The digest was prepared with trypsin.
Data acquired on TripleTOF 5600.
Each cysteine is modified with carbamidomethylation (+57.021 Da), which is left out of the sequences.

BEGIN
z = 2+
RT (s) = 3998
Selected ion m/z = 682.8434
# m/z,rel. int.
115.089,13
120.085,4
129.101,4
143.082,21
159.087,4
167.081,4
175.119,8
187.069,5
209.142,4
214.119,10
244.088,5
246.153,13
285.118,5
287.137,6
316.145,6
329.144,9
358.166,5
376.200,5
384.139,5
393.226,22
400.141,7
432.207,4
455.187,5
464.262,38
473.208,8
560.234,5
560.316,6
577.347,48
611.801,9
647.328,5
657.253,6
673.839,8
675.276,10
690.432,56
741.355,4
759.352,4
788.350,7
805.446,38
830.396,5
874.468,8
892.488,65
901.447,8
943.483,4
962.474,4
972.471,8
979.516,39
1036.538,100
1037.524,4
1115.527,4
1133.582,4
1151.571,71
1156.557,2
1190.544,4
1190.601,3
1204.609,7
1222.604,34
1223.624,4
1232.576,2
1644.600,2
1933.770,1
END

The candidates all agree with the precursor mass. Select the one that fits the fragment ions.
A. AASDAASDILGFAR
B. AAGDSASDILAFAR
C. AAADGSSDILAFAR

The answer is C, AAADGSSDILAFAR. Matching b and y ions: 8 for A, 16 for B and 21 for C.

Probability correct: 99%
Labelled peaks: y10 (1036.538) | y11 (1151.571) | y8 (892.488) | y6 (690.432) | y5 (577.347) | y9 (979.516) | y7 (805.446) | y4 (464.262) | y12 (1222.604) | y3 (393.226) | b2 (143.082) | y2 (246.153) | b3 (214.119) | y12²⁺ (611.801) | b4 (329.144) | b11 (972.471) | b6 (473.208) | y1 (175.119) | prec-H2O²⁺ (673.839) | y8-H2O (874.468) | b9 (788.350) | y12-H2O (1204.609) | y5-NH3 (560.316) | b8-H2O (657.253) | b6-H2O (455.187) | b7 (560.234) | y13²⁺ (647.328) | y3-NH3 (376.200)